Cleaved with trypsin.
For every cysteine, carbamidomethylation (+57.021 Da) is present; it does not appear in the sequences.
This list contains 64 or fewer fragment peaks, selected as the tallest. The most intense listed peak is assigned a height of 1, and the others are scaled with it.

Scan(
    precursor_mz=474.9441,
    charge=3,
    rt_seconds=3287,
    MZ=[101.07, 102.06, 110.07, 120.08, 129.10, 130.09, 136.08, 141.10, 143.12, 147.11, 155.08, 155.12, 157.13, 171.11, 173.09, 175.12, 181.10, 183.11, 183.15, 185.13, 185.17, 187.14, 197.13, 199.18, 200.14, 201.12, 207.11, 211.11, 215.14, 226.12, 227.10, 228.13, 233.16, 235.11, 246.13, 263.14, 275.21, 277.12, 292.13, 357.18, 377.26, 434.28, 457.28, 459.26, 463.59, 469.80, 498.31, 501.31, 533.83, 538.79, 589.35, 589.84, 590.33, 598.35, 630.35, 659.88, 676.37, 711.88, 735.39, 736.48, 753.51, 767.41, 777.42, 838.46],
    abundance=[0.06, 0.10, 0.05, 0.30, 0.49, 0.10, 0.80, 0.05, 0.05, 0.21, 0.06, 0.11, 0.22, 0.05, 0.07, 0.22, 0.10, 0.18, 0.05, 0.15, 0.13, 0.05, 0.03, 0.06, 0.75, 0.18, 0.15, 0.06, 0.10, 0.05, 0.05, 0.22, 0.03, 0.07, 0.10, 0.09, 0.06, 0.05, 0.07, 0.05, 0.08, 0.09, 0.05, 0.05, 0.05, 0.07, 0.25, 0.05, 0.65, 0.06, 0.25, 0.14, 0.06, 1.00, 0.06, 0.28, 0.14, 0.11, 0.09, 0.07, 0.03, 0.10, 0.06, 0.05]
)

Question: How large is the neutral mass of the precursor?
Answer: Using (m/z − 1.00728) × 3, the mass is 1421.810 Da.

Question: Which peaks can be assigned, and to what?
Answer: 175.12 is y_1, 753.51 is y_6, 377.26 is y_6^2+, 434.28 is y_7^2+, 469.80 is y_8^2+, 498.31 is y_9^2+, 533.83 is y_10^2+, 598.35 is y_11^2+, 228.13 is b_2, 357.18 is b_3, 736.48 is y_6-NH3, 589.35 is y_11-H2O^2+, 589.84 is y_11-NH3^2+, 211.11 is b_2-NH3, 200.14 is a_2, 102.06 is Imm-E

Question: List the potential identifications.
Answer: NLEAGANPIVLRR
How sure: confident

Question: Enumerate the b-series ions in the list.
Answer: b2 and b3.

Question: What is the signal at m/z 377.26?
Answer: m/z 377.26: y_6^2+, the last 6 residues (PIVLRR), charge 2+.

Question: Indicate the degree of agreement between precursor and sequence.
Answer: Computed m/z 474.9440, giving +0.1 ppm error.

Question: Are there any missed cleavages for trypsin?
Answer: Count: 1. Location: after R12.